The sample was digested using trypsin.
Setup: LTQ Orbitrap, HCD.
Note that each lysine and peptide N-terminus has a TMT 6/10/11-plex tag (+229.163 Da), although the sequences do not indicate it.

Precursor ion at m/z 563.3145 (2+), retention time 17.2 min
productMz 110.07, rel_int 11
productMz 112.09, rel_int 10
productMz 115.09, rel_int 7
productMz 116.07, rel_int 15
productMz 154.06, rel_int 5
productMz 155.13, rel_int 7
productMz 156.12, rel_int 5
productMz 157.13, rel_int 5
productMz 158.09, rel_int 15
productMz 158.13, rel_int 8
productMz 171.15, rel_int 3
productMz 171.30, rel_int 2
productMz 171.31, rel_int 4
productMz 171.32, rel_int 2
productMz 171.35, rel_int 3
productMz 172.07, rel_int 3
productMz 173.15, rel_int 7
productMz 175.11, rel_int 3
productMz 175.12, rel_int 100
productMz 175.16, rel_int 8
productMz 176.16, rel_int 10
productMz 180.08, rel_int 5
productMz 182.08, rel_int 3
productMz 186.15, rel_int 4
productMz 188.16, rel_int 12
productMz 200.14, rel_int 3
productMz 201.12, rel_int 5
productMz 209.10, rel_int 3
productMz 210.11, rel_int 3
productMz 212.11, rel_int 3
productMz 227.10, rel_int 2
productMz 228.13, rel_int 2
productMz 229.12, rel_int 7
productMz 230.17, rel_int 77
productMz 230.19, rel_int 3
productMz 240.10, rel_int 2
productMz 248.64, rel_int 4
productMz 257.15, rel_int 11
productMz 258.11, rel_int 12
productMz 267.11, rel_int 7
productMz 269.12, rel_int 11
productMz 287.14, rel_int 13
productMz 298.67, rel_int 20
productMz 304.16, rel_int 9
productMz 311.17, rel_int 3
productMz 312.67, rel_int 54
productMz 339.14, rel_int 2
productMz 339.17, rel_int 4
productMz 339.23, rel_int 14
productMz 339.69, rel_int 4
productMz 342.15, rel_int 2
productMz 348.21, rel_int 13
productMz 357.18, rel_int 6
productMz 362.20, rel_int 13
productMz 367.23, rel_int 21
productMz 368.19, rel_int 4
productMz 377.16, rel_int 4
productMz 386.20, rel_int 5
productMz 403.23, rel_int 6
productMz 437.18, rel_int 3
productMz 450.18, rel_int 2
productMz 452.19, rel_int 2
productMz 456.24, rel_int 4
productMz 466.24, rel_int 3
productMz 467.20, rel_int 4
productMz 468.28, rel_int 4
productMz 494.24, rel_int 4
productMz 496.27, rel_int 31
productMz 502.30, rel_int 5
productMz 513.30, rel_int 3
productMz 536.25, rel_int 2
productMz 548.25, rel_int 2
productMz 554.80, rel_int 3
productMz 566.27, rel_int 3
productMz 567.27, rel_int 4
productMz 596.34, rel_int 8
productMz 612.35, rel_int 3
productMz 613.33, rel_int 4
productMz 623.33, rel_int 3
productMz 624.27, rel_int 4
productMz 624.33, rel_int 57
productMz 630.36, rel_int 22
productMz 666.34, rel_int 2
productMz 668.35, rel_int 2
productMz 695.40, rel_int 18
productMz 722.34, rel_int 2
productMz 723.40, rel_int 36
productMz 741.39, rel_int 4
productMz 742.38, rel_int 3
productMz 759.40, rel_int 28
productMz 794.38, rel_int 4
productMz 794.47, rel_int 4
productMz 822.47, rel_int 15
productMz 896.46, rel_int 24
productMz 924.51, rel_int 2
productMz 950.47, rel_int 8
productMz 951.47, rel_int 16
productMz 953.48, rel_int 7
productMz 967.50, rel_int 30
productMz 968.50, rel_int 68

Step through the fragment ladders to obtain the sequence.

Precursor at m/z 563.3145 and 2+, hence neutral mass 1124.614 Da.

y series, reading in from the C-terminus, initial value water plus a proton (19.018):
y1 175.12: +156.10 = R
y2 304.16: +129.04 = E
y3 403.23: +99.07 = V
y4 502.30: +99.07 = V
y5 630.36: +128.06 = Q
y6 759.40: +129.04 = E
From the final y ion to the full peptide (MH+): 366.22 = H with the terminal +229.16

b series | from N-terminus | start H+ (1.007):
b1 367.23: +366.22 = H with the terminal +229.16
b2 496.27: +129.04 = E
b3 624.33: +128.06 = Q
b4 723.40: +99.07 = V
b5 822.47: +99.07 = V
MH+ less water exceeds the last b ion by 285.14, corresponding to a gap that could be E + R, or V + W

This spectrum was matched to HEQVVER, which has a computed mass of 1124.614 Da.

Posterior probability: 99%
Peak assignments: [(175.12, "y1"), (304.16, "y2"), (403.23, "y3"), (502.30, "y4"), (630.36, "y5"), (759.40, "y6"), (367.23, "b1"), (496.27, "b2"), (624.33, "b3"), (723.40, "b4"), (362.20, "b4^2"), (822.47, "b5"), (158.09, "y1-NH3"), (287.14, "y2-NH3"), (386.20, "y3-NH3"), (612.35, "y5-H2O"), (613.33, "y5-NH3"), (741.39, "y6-H2O"), (742.38, "y6-NH3"), (339.23, "a1"), (468.28, "a2"), (596.34, "a3"), (695.40, "a4"), (794.47, "a5"), (554.80, "precursor-NH3^2"), (200.14, "internal QV-CO"), (201.12, "internal VE-CO"), (228.13, "internal QV"), (229.12, "internal VE"), (240.10, "internal EQ-H2O"), (258.11, "internal EQ"), (339.17, "internal EQV-H2O"), (357.18, "internal EQV"), (456.24, "internal EQVV"), (110.07, "H immonium"), (112.09, "R-NH3 immonium"), (230.17, "whole tag")]